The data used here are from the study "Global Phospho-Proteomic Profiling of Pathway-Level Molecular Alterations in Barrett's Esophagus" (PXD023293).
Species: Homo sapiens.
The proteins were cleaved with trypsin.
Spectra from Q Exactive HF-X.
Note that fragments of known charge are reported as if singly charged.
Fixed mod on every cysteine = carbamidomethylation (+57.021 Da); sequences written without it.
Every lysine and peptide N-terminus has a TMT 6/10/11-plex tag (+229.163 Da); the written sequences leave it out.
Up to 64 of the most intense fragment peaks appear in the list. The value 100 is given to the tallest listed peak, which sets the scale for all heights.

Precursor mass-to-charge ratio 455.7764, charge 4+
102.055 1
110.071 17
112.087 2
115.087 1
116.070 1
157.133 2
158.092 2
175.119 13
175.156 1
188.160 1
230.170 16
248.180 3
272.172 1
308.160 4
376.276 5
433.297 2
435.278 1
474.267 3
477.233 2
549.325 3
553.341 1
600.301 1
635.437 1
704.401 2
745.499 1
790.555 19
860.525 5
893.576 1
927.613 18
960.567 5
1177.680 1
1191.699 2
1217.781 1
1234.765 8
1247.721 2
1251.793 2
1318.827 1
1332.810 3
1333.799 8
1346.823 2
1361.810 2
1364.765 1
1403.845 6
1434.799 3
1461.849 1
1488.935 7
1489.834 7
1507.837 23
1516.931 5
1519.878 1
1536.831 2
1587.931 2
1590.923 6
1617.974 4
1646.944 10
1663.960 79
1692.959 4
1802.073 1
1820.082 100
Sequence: ASKDKEGLER (90%)
Modifications: only the fixed ones
Chemical formula: C70[13C]12H141N18[15N]3O24
Explained intensity: 41%
Backbone bonds with an ion: 8 of 9
Protein match: Nostrin (NOSTRIN, Q8IVI9)
Residues: 316-325
Protein's organism: Homo sapiens
Measured neutral mass: 1819.076 Da
Peak labels: immonium E 102.055, immonium R-NH3 112.087, y_1-NH3 158.092, y_1 175.119, whole tag 230.170, y_4 474.267, b_9^3 549.325, b_3 745.499, b_4 860.525, y_6 960.567, b_5 1217.781, a_6 1318.827, b_6 1346.823, b_7 1403.845, a_8 1488.935, b_8 1516.931, y_9 1519.878, prec 1820.082